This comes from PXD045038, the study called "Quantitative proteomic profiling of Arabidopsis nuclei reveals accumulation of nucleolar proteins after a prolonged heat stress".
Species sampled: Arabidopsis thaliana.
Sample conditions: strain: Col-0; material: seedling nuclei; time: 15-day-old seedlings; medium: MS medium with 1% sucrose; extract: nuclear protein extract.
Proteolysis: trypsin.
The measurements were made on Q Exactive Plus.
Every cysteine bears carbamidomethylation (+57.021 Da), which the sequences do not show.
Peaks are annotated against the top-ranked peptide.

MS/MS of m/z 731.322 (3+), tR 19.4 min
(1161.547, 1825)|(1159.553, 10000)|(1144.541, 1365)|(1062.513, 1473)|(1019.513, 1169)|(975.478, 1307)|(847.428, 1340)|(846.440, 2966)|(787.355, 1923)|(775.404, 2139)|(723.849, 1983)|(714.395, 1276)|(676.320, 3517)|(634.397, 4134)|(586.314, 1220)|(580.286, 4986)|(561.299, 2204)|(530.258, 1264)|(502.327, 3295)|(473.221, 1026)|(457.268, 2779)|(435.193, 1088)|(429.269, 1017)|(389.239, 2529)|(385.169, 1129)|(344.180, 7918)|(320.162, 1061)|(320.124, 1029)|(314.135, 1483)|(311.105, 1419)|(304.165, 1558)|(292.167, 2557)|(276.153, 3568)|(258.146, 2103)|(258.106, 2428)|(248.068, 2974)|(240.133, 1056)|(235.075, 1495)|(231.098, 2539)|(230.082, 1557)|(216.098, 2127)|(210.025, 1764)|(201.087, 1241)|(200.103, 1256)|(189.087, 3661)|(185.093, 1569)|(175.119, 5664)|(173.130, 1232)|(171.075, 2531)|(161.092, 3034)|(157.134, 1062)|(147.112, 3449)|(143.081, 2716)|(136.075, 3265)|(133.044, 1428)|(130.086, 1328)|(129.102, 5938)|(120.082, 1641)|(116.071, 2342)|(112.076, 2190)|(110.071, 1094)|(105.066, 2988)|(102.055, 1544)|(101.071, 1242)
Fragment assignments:
  1159.553 y10
  175.119 y1
  580.286 y10^2
  189.087 b2
  676.320 y5
  136.075 immonium Y
  161.092 a2
  846.440 y7
  171.075 b2-18
  258.106 b3-18
  561.299 y4
  775.404 y6
  723.849 y13^2
  304.165 y2
  102.055 immonium E
  314.135 internal PSE
  1062.513 y9
  133.044 immonium C(cam)
  975.478 y8
  435.193 internal M(ox)SSL
Leading candidate: STSCYM(ox)SSLPSEAVDEKER (99%)
Theoretical neutral mass: 2190.9409 Da
Share of listed intensity explained: 39%
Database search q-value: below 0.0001
Stretches of unproven order: S1-T2, S3-M6, S7-L9, E16-K17